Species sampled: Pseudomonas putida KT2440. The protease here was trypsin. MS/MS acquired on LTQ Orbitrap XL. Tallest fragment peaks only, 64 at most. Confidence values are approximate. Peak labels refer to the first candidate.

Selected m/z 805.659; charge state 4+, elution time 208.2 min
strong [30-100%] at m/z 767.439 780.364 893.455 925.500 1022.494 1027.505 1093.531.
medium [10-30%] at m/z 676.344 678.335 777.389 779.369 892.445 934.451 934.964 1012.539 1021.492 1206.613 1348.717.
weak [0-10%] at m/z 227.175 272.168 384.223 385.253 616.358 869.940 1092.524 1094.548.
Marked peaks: y2+ (272.168), y3+ (385.253), y7+ (767.439), y7++ (384.223), y9+ (925.500), y10+ (1012.539), b2+ (227.175), b13+ (1348.717)
Leading candidate: ILEAVGDSHVDLVISDMAPNMSGTPAVDIPR
Reliability: 60%
Could also be: another sequence or form (40%)
Neutral mass: 3218.607 Da
Likely interfering peptide: SVSELAEIFDVQDR (2+, m/z 804.39): y6+ (779.369), y7+ (892.445), y8+ (1021.492), y9+ (1092.524)